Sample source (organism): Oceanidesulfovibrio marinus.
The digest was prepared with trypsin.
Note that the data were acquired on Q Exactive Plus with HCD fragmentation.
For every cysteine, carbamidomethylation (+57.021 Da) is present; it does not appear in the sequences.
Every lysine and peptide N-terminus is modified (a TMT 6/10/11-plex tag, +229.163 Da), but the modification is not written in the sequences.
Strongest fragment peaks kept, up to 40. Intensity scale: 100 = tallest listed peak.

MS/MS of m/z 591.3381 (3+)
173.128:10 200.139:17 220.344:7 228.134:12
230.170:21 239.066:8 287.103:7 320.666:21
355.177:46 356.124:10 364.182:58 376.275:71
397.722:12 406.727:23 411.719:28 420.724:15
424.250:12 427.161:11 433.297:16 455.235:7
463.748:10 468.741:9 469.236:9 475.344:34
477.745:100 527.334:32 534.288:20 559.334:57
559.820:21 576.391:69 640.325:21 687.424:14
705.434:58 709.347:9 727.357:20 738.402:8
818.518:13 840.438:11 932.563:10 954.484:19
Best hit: GHSESINIETVK
ID confidence: very high, 99%
Modified residues: only the fixed ones
Matched intensity: 75%
Bonds covered: 9 of 11
Source protein: Aspartate-semialdehyde dehydrogenase (asd, A0A6P1ZPW2)
Position in protein: 243-254
Species: Oceanidesulfovibrio marinus
Precursor neutral mass: 1770.992 Da
Interpreted peaks: 200.139 -> int. IN-CO; 228.134 -> int. IN; 230.170 -> cleaved tag; 320.666 -> b4^2+; 355.177 -> b5-H2O^2+; 364.182 -> b5^2+; 376.275 -> y1; 411.719 -> b6-H2O^2+; 420.724 -> b6^2+; 424.250 -> b2; 468.741 -> b7-H2O^2+; 469.236 -> b7-NH3^2+; 475.344 -> y2; 477.745 -> b7^2+; 534.288 -> b8^2+; 576.391 -> y3; 640.325 -> b4; 687.424 -> y4-H2O; 705.434 -> y4; 709.347 -> b5-H2O; 727.357 -> b5; 818.518 -> y5; 840.438 -> b6; 932.563 -> y6; 954.484 -> b7